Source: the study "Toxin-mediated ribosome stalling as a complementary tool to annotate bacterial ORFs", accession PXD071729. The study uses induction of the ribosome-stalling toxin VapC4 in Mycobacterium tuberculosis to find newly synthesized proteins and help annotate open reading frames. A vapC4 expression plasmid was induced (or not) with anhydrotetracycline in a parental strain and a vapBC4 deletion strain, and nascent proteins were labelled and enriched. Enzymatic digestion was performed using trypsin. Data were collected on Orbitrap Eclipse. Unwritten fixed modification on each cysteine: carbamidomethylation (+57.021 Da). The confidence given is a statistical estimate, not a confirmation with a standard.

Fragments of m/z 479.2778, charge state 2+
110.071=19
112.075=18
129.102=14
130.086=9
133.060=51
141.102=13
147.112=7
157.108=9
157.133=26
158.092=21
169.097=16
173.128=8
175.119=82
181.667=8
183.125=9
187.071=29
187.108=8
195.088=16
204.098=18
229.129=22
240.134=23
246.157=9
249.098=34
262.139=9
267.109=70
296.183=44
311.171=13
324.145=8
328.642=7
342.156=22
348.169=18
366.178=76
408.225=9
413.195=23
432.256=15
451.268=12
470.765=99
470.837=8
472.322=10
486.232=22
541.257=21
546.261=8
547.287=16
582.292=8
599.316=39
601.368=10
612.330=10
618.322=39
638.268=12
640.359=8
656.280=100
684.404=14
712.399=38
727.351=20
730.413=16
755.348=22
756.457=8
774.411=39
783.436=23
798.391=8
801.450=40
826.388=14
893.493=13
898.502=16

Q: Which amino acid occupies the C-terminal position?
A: Arginine (R).

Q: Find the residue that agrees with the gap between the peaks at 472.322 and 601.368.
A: A residue mass of 129.043, that of glutamate (E), matches the observed gap of 129.046.

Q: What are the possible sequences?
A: RAEELLAR
Est. probability: 99%
Other possibilities: none in contention

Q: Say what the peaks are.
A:
157.108	y1-H2O
158.092	y1-NH3
175.119	y1
229.129	y2-NH3
246.157	y2
470.765	prec-NH3++
472.322	y4
486.232	b4
582.292	b5-NH3
599.316	b5
601.368	y5
684.404	a6
712.399	b6
730.413	y6
783.436	b7
801.450	y7

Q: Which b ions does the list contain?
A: b4, b5, b6 and b7.